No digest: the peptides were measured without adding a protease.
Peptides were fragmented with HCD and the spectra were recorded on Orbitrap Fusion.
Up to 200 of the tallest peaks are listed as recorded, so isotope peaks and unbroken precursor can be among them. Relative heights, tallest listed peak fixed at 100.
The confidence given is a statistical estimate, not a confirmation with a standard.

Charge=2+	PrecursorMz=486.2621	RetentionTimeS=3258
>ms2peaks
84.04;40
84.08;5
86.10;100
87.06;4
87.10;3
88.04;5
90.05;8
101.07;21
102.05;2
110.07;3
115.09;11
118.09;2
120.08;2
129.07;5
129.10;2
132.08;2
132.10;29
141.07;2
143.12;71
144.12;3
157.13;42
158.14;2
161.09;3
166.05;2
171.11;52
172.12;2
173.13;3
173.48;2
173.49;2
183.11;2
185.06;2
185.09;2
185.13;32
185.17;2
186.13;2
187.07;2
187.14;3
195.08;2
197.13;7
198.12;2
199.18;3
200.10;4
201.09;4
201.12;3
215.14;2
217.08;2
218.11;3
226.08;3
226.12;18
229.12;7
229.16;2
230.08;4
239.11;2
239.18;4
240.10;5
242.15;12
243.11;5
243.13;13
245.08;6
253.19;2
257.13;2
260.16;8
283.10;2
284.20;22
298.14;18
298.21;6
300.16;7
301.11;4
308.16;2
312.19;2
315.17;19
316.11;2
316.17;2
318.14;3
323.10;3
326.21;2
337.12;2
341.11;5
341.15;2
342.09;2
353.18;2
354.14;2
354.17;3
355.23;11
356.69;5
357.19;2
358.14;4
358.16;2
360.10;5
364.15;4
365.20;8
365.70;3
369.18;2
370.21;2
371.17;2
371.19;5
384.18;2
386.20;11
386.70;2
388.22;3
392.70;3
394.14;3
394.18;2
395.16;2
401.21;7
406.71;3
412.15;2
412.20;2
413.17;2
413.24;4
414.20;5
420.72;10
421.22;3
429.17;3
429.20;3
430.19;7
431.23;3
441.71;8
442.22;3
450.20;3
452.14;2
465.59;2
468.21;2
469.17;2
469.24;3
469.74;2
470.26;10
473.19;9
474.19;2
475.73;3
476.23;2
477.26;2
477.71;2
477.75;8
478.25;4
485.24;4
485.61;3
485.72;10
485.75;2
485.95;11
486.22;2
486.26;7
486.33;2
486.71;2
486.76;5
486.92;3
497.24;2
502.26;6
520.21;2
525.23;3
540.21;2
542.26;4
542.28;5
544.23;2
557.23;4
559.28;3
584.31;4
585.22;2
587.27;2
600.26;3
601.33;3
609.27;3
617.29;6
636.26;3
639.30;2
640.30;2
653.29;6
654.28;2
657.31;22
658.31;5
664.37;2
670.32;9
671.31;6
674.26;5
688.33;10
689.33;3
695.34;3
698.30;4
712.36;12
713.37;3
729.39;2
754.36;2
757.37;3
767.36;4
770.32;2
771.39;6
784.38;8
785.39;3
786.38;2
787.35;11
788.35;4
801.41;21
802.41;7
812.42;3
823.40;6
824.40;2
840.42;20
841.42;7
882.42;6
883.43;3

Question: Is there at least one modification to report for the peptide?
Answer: Modifications to report: none.

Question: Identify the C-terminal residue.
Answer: Leucine or isoleucine, i.e. L/I.

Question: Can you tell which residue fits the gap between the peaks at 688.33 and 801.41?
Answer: The match is leucine or isoleucine (L/I): gap 113.08, residue mass 113.08.

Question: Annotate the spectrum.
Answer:
mz,ion
84.04,immonium Q-NH3
86.10,immonium L/I
87.06,immonium N
87.10,immonium L/I M+1
88.04,immonium D
101.07,immonium Q
132.10,y1
143.12,a2
144.12,a2 M+1
171.11,b2
172.12,b2 M+1
187.07,int. AD
230.08,int. DN
242.15,y2-H2O
243.11,int. NQ
243.13,y2-NH3
257.13,int. QQ
260.16,y2
284.20,b3
300.16,int. LAD
301.11,int. ADN
355.23,b4
358.14,int. DNQ
370.21,y3-H2O
371.17,int. NQQ
371.19,y3-NH3
388.22,y3
414.20,int. LADN
429.17,int. ADNQ
470.26,b5
477.26,parent-H2O++
477.75,parent-NH3++
478.25,parent-NH3++ M+1
486.26,parent++
486.76,parent++ M+1
502.26,y4
584.31,b6
600.26,y5-NH3
617.29,y5
670.32,y6-H2O
671.31,y6-NH3
688.33,y6
689.33,y6 M+1
695.34,b7-NH3
712.36,b7
713.37,b7 M+1
784.38,y7-NH3
785.39,y7-NH3 M+1
801.41,y7
802.41,y7 M+1
823.40,b8-NH3
824.40,b8-NH3 M+1
840.42,b8
841.42,b8 M+1

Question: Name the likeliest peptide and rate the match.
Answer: AVLADNQQL, probability 99%
Probable co-eluting peptide: ALIDEDPQA (2+, m/z 486.24): y1 90.05, b2 185.13, y2 218.11, b3 298.21, y3 315.17, b4 413.24, y4 430.19, b5 542.28, b6 657.31, y6 674.26, b7 754.36, y7 787.35, b8 882.42